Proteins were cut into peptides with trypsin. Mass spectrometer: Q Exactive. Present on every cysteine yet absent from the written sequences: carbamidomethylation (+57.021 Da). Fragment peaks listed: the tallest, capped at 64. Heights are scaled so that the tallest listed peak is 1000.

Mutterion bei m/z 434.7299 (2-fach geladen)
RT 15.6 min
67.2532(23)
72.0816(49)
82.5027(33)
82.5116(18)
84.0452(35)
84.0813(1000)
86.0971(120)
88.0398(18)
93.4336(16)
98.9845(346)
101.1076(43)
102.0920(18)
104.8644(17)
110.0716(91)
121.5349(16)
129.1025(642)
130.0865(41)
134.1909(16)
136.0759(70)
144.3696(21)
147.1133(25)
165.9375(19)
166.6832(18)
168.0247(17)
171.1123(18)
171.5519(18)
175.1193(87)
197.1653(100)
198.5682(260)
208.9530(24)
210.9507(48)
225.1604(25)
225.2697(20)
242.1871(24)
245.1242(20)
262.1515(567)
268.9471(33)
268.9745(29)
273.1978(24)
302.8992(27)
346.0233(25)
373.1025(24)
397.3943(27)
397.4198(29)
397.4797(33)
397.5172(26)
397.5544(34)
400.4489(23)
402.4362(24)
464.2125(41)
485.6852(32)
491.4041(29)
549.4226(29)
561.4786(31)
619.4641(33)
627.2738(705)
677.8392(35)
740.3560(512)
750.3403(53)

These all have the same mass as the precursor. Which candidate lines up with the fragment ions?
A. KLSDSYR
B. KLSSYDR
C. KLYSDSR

C fits best. Matching the b and y ions to the spectrum gives 4 for A, 4 for B and 6 for C.

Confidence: almost certain
Fragment ions: 84.08 (Imm-K-NH3) | 86.10 (Imm-L/I) | 88.04 (Imm-D) | 101.11 (a1) | 136.08 (Imm-Y) | 175.12 (y1) | 225.16 (b2-NH3) | 242.19 (b2) | 245.12 (y2-NH3) | 262.15 (y2) | 464.21 (y4) | 627.27 (y5) | 740.36 (y6)